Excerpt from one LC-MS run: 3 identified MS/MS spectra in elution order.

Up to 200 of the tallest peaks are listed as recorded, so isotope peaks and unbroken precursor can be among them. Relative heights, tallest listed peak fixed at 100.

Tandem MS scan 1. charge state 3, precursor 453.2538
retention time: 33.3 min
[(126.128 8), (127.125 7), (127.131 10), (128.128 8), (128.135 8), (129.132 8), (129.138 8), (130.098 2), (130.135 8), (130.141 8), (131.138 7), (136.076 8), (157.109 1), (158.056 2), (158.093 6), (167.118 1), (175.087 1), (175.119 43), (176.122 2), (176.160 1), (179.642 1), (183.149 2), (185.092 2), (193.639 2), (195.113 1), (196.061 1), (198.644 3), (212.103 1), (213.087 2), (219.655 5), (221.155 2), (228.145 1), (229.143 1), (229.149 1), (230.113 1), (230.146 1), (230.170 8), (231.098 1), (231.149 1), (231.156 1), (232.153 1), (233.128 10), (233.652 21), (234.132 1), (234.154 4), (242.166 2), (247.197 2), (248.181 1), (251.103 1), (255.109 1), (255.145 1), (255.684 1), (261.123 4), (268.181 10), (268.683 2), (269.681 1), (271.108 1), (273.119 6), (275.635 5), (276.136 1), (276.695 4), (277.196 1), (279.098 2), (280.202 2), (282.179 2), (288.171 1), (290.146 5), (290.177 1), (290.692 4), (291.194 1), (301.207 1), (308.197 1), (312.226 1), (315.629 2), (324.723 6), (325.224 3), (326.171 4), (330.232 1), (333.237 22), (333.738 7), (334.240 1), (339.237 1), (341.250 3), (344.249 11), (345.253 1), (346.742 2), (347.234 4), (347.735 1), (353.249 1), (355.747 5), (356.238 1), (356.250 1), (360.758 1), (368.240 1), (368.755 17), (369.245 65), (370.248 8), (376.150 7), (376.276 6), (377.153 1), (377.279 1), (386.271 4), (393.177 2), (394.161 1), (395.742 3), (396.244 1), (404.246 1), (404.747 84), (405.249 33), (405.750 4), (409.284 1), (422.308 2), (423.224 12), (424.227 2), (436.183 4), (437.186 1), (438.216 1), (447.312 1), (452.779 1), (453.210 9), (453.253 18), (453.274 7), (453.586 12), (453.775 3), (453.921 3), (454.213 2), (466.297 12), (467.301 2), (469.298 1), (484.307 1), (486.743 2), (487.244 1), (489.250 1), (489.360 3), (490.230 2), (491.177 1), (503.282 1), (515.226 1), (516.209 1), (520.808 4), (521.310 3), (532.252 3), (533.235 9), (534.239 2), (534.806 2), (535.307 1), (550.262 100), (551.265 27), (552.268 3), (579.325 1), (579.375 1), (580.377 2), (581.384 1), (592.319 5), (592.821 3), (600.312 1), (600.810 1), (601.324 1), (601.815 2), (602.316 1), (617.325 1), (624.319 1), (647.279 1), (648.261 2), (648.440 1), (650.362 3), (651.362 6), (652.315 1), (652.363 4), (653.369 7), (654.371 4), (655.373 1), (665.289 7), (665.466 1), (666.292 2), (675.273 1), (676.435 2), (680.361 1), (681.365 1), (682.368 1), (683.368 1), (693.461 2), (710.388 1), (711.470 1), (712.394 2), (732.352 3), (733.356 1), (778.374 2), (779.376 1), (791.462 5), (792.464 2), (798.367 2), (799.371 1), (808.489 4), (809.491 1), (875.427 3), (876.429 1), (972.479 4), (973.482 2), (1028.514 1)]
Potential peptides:
* [+229.1629]-RPPIDPYDR (secure)
Share of listed intensity explained: 66% | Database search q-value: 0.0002 | From protein: RNA-binding protein spenito (nito, Q7KMJ6) | Protein's organism: Drosophila melanogaster
Fragment annotation: {"126.128": "tag reporter", "127.125": "tag reporter", "127.131": "tag reporter", "128.128": "tag reporter", "128.135": "tag reporter", "129.132": "tag reporter", "129.138": "tag reporter", "130.135": "tag reporter", "130.141": "tag reporter", "131.138": "tag reporter", "136.076": "immonium Y", "157.109": "y1-H2O", "158.093": "y1-NH3", "167.118": "internal PP-CO", "175.119": "y1", "176.122": "y1 iso1", "185.092": "internal DP-CO", "193.639": "b1++", "195.113": "internal PP", "213.087": "internal DP", "230.170": "intact tag", "233.128": "internal PY-CO", "233.652": "b2-NH3++", "234.132": "internal PY-CO iso1", "234.154": "b2-NH3++ iso1", "242.166": "b2++", "251.103": "internal YD-CO", "261.123": "internal PY", "273.119": "y2-NH3", "275.635": "y4++", "276.136": "y4++ iso1", "279.098": "internal YD", "282.179": "b3-NH3++", "290.146": "y2", "290.692": "b3++", "291.194": "b3++ iso1", "308.197": "internal PPI", "326.171": "internal PID", "347.234": "b4++", "347.735": "b4++ iso1", "376.150": "internal DPY", "377.153": "internal DPY iso1", "386.271": "b1", "395.742": "b5-H2O++", "396.244": "b5-H2O++ iso1", "404.747": "b5++", "405.249": "b5++ iso1", "405.750": "b5++ iso2", "423.224": "internal PPID", "424.227": "internal PPID iso1", "436.183": "y3-NH3", "437.186": "y3-NH3 iso1", "438.216": "y7++", "453.253": "prec+++", "453.586": "prec+++ iso1", "453.921": "prec+++ iso2", "466.297": "b2-NH3", "467.301": "b2-NH3 iso1", "486.743": "y8++", "487.244": "y8++ iso1", "491.177": "internal DPYD", "532.252": "y4-H2O", "533.235": "y4-NH3", "534.239": "y4-NH3 iso1", "534.806": "b7++", "535.307": "b7++ iso1", "550.262": "y4", "551.265": "y4 iso1", "552.268": "y4 iso2", "580.377": "b3", "581.384": "b3 iso1", "592.319": "b8++", "592.821": "b8++ iso1", "647.279": "y5-H2O", "648.261": "y5-NH3", "665.289": "y5", "665.466": "a4", "666.292": "y5 iso1", "676.435": "b4-NH3", "693.461": "b4", "778.374": "y6", "779.376": "y6 iso1", "791.462": "b5-NH3", "792.464": "b5-NH3 iso1", "808.489": "b5", "809.491": "b5 iso1", "875.427": "y7", "876.429": "y7 iso1", "972.479": "y8", "973.482": "y8 iso1"}

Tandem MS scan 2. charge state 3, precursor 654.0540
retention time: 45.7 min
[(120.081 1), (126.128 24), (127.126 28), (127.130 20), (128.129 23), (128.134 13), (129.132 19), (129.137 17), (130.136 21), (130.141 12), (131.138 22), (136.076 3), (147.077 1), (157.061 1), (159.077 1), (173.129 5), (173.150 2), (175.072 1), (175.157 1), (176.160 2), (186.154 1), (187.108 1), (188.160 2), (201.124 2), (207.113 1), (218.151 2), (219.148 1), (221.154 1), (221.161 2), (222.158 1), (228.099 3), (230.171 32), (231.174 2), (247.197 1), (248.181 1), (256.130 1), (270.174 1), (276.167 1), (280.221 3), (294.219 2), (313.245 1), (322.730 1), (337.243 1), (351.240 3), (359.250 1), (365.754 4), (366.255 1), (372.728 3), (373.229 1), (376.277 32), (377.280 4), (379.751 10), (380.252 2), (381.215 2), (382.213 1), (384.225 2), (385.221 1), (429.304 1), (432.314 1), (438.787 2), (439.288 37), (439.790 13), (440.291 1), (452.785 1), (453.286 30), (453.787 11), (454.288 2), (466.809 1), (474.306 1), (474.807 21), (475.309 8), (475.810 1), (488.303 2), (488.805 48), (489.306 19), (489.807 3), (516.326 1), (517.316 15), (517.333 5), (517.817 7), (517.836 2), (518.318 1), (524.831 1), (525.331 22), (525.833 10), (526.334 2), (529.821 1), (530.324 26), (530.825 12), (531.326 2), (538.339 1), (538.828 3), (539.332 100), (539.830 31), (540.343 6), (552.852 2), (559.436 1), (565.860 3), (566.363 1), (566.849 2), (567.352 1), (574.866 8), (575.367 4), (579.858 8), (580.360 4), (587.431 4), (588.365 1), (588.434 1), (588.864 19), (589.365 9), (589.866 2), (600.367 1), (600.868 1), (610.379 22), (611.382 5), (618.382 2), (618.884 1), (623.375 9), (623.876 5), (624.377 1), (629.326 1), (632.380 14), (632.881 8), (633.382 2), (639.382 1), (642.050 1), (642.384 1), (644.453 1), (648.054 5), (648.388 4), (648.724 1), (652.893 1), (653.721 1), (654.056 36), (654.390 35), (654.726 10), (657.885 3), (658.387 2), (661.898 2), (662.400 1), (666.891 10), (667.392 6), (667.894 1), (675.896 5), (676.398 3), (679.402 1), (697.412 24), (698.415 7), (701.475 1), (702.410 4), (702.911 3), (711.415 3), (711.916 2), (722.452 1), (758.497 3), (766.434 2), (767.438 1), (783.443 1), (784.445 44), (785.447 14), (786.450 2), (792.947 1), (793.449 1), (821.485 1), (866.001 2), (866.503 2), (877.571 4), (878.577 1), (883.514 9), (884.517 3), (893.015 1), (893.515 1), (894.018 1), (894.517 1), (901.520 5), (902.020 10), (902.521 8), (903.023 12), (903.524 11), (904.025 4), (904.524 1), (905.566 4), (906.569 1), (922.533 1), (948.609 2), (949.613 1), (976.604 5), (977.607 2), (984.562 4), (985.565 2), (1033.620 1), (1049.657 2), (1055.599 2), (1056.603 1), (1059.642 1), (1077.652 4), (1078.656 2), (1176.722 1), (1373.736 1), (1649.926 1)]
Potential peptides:
* [+229.1629]-K[+229.1629]GGGFATVSSAYK[+229.1629] (secure)
Share of listed intensity explained: 66% | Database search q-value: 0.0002
Fragment annotation: {"120.081": "immonium F", "126.128": "tag reporter", "127.126": "tag reporter", "127.130": "tag reporter", "128.129": "tag reporter", "128.134": "tag reporter", "129.132": "tag reporter", "129.137": "tag reporter", "130.136": "tag reporter", "130.141": "tag reporter", "131.138": "tag reporter", "136.076": "immonium Y", "147.077": "internal SS-CO", "157.061": "internal SS-H2O", "159.077": "internal SA", "173.129": "internal TV-CO", "175.072": "internal SS", "187.108": "internal VS", "201.124": "internal TV", "230.171": "intact tag", "231.174": "intact tag iso1", "270.174": "y2++", "294.219": "b1++", "322.730": "b2++", "351.240": "b3++", "359.250": "y1-NH3", "376.277": "y1", "377.280": "y1 iso1", "379.751": "b4++", "380.252": "b4++ iso1", "453.286": "b5++", "453.787": "b5++ iso1", "454.288": "b5++ iso2", "488.805": "b6++", "489.306": "b6++ iso1", "489.807": "b6++ iso2", "530.324": "b7-H2O++", "530.825": "b7-H2O++ iso1", "531.326": "b7-H2O++ iso2", "559.436": "a1", "579.858": "b8-H2O++", "580.360": "b8-H2O++ iso1", "587.431": "b1", "588.434": "b1 iso1", "588.864": "b8++", "589.365": "b8++ iso1", "589.866": "b8++ iso2", "610.379": "y3", "611.382": "y3 iso1", "623.375": "b9-H2O++", "623.876": "b9-H2O++ iso1", "624.377": "b9-H2O++ iso2", "632.380": "b9++", "632.881": "b9++ iso1", "633.382": "b9++ iso2", "644.453": "b2", "648.054": "prec-H2O+++", "648.388": "prec-H2O+++ iso1", "648.724": "prec-H2O+++ iso2", "654.056": "prec+++", "654.390": "prec+++ iso1", "654.726": "prec+++ iso2", "666.891": "b10-H2O++", "667.392": "b10-H2O++ iso1", "667.894": "b10-H2O++ iso2", "675.896": "b10++", "676.398": "b10++ iso1", "679.402": "y4-H2O", "697.412": "y4", "698.415": "y4 iso1", "701.475": "b3", "702.410": "b11-H2O++", "702.911": "b11-H2O++ iso1", "711.415": "b11++", "711.916": "b11++ iso1", "758.497": "b4", "766.434": "y5-H2O", "767.438": "y5-H2O iso1", "784.445": "y5", "785.447": "y5 iso1", "786.450": "y5 iso2", "792.947": "b12++", "793.449": "b12++ iso1", "877.571": "a5", "878.577": "a5 iso1", "883.514": "y6", "884.517": "y6 iso1", "905.566": "b5", "906.569": "b5 iso1", "948.609": "a6", "949.613": "a6 iso1", "976.604": "b6", "977.607": "b6 iso1", "984.562": "y7", "985.565": "y7 iso1", "1049.657": "a7", "1055.599": "y8", "1056.603": "y8 iso1", "1059.642": "b7-H2O", "1077.652": "b7", "1078.656": "b7 iso1", "1176.722": "b8", "1373.736": "y12"}

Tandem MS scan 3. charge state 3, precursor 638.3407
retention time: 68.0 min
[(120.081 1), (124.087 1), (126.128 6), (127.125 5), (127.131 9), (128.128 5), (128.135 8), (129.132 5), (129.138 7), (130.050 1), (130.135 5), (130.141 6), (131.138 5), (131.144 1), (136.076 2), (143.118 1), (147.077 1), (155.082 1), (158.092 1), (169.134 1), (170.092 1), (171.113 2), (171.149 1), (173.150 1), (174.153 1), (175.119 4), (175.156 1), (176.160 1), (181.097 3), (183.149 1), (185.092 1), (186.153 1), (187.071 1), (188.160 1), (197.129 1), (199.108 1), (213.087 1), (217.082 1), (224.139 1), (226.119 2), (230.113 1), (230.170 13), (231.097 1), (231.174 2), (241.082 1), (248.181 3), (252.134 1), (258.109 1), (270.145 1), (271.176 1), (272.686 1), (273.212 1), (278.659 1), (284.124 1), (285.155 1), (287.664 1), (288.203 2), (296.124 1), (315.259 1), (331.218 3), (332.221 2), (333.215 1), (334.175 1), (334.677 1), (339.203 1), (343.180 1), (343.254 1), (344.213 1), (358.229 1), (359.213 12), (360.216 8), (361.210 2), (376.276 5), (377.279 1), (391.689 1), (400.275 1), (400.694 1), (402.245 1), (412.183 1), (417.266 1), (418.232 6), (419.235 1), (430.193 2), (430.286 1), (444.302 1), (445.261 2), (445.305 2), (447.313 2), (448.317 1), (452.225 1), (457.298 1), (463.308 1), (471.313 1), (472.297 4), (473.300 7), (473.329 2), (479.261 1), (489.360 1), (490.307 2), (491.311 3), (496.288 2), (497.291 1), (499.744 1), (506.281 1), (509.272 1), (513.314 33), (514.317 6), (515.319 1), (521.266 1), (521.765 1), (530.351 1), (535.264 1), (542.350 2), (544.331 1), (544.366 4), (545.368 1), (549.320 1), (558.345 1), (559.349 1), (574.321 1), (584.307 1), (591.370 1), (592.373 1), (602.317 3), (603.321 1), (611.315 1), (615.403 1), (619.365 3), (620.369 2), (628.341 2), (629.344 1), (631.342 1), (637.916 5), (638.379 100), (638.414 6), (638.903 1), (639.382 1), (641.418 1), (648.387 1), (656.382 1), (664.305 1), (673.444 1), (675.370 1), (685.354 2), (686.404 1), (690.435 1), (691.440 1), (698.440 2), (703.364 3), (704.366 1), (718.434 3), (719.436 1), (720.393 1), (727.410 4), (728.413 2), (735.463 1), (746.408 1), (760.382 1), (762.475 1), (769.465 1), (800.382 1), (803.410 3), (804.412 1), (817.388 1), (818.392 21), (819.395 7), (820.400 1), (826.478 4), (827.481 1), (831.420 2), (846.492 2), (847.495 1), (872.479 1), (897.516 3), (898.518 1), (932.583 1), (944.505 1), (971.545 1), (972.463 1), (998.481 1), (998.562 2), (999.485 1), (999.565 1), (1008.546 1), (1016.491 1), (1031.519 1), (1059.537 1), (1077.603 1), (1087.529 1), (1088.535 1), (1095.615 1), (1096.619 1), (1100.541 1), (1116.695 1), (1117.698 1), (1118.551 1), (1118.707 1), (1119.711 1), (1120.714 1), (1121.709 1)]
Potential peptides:
* [+229.1629]-MGPSTDPTAVVDPQLR (secure)
Share of listed intensity explained: 45% | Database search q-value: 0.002 | From protein: GH11762p (Dmel\CG9512, Q9VY05) | Protein's organism: Drosophila melanogaster
Fragment annotation: {"126.128": "tag reporter", "127.125": "tag reporter", "127.131": "tag reporter", "128.128": "tag reporter", "128.135": "tag reporter", "129.132": "tag reporter", "129.138": "tag reporter", "130.135": "tag reporter", "130.141": "tag reporter", "131.138": "tag reporter", "131.144": "tag reporter", "143.118": "internal AV-CO", "155.082": "internal GP", "158.092": "y1-NH3", "171.113": "internal AV", "175.119": "y1", "181.097": "internal PT-H2O", "185.092": "internal PS", "199.108": "internal PT", "213.087": "internal DP", "217.082": "internal TD", "226.119": "internal PQ", "230.170": "intact tag", "231.174": "intact tag iso1", "252.134": "internal PTA-H2O", "270.145": "internal PTA", "271.176": "y2-NH3", "288.203": "y2", "333.215": "a1", "339.203": "internal PQL", "361.210": "b1", "418.232": "b2", "419.235": "b2 iso1", "496.288": "y4-NH3", "497.291": "y4-NH3 iso1", "513.314": "y4", "514.317": "y4 iso1", "515.319": "y4 iso2", "574.321": "a4", "584.307": "b4-H2O", "602.317": "b4", "603.321": "b4 iso1", "611.315": "y5-NH3", "628.341": "y5", "629.344": "y5 iso1", "675.370": "a5", "685.354": "b5-H2O", "703.364": "b5", "704.366": "b5 iso1", "727.410": "y6", "728.413": "y6 iso1", "800.382": "b6-H2O", "818.392": "b6", "819.395": "b6 iso1", "820.400": "b6 iso2", "826.478": "y7", "827.481": "y7 iso1", "897.516": "y8", "898.518": "y8 iso1", "998.481": "b8-H2O", "998.562": "y9", "999.485": "b8-H2O iso1", "999.565": "y9 iso1", "1016.491": "b8", "1059.537": "a9", "1077.603": "y10-H2O", "1087.529": "b9", "1088.535": "b9 iso1", "1095.615": "y10", "1096.619": "y10 iso1"}

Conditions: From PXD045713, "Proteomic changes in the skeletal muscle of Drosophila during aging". Origin (species): Drosophila melanogaster. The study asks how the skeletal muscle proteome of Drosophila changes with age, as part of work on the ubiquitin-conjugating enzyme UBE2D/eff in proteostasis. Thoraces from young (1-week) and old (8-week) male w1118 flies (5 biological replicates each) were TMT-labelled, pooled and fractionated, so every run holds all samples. Sample details: run type: fraction series; strain: w1118; material: thorax (skeletal muscle), male; mixed conditions: age 1 week and 8 weeks; fraction: 14. Digestion was done with trypsin. Tandem mass spectra were obtained on Orbitrap Fusion by means of HCD fragmentation.